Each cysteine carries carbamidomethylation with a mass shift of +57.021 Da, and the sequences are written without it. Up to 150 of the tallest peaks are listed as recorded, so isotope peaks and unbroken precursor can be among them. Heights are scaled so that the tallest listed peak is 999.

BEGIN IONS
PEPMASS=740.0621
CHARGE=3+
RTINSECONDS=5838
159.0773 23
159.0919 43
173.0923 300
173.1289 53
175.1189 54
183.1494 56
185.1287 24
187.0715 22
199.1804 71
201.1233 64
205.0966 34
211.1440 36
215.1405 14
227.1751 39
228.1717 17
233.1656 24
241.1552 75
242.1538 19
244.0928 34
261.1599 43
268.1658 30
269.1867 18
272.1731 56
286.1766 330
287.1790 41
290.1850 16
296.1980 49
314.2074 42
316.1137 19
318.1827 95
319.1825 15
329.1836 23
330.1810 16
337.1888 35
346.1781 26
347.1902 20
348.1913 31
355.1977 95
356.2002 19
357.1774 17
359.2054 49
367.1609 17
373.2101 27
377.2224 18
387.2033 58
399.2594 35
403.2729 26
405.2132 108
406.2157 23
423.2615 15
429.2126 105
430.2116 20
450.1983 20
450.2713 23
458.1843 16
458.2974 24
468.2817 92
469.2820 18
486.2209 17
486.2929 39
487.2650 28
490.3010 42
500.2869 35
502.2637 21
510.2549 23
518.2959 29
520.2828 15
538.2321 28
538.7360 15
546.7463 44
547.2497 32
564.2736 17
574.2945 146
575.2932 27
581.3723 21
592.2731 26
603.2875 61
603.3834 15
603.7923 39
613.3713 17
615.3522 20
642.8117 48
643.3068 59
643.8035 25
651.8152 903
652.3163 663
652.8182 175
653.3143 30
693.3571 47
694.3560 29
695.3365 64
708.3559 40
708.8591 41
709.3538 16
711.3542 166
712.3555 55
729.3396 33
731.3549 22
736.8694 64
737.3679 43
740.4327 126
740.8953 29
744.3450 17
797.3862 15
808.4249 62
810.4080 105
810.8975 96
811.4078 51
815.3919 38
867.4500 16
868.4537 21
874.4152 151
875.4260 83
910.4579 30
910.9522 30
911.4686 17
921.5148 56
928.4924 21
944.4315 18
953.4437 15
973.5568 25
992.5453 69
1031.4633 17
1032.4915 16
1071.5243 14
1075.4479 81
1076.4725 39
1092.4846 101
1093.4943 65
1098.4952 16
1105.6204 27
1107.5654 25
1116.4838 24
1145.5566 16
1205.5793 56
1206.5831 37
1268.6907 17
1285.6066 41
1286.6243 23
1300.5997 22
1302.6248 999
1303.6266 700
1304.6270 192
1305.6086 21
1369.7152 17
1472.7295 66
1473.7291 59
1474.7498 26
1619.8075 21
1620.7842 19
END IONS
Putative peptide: TALLSLFGIPLW[+31.9898]YHSQSPR (confidence 0.90)
Formula: C104H156N26O28
Theoretical neutral mass: 2217.1582 Da
Precursor mass error: +2.8 ppm
Cleavages seen: 17 of 18
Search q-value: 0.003
Species: Homo sapiens
Residues whose order the peaks leave open: T1-A2
Fragment ions: 159.0919 -> imm. W; 173.0923 -> b2; 173.1289 -> int LS-CO; 175.1189 -> y1; 183.1494 -> int IP-CO; 185.1287 -> int AL; 199.1804 -> int LL-CO; 201.1233 -> int LS; 205.0966 -> int FG; 211.1440 -> int IP; 227.1751 -> int LL; 233.1656 -> int LF-CO; 261.1599 -> int LF; 268.1658 -> b3-H2O; 272.1731 -> y2; 286.1766 -> b3; 287.1790 -> b3 isotope; 296.1980 -> int LLS-H2O; 314.2074 -> int LLS; 318.1827 -> int LFG; 330.1810 -> int SLF-H2O; 348.1913 -> int SLF; 359.2054 -> y3; 399.2594 -> b4; 405.2132 -> int SLFG; 406.2157 -> int SLFG isotope; 429.2126 -> int PLW[+31.9898]; 430.2116 -> int PLW[+31.9898] isotope; 458.2974 -> a5; 468.2817 -> b5-H2O; 469.2820 -> b5-H2O isotope; 486.2929 -> b5; 487.2650 -> y4; 538.2321 -> y8-NH3++; 538.7360 -> y8-NH3++ isotope; 546.7463 -> y8++; 547.2497 -> y8++ isotope; 574.2945 -> y5; 575.2932 -> y5 isotope; 581.3723 -> b6-H2O; 592.2731 -> int PLW[+31.9898]Y; 603.2875 -> y9++; 603.7923 -> y9++ isotope; 642.8117 -> y10-H2O++; 643.3068 -> y10-NH3++; 643.8035 -> y10-NH3++ isotope; 651.8152 -> y10++; 652.3163 -> y10++ isotope; 652.8182 -> y10++ 2nd isotope; 653.3143 -> y10++ 3rd isotope; 708.3559 -> y11++; 708.8591 -> y11++ isotope; 711.3542 -> y6; 712.3555 -> y6 isotope; 729.3396 -> int PLW[+31.9898]YH; 736.8694 -> y12++; 737.3679 -> y12++ isotope; 810.4080 -> y13++; 874.4152 -> y7; 875.4260 -> y7 isotope; 910.4579 -> y15++; 910.9522 -> y15++ isotope; 1075.4479 -> y8-NH3; 1092.4846 -> y8; 1093.4943 -> y8 isotope; 1205.5793 -> y9; 1206.5831 -> y9 isotope; 1285.6066 -> y10-NH3; 1302.6248 -> y10; 1303.6266 -> y10 isotope; 1304.6270 -> y10 2nd isotope; 1472.7295 -> y12; 1473.7291 -> y12 isotope; 1619.8075 -> y13

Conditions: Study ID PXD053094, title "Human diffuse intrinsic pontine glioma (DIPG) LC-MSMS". organism=Homo sapiens. Whole-cell lysates of DIPG cells immunoprecipitated with anti-Flag affinity gel, eluates run on SDS-PAGE, Coomassie-stained bands excised, in-gel digested and analysed by LC-MS/MS on a Q Exactive HF; database search against human UniProt at 1% FDR. Digestion protease: trypsin. The spectra come from Q Exactive HF, and fragmentation was by HCD.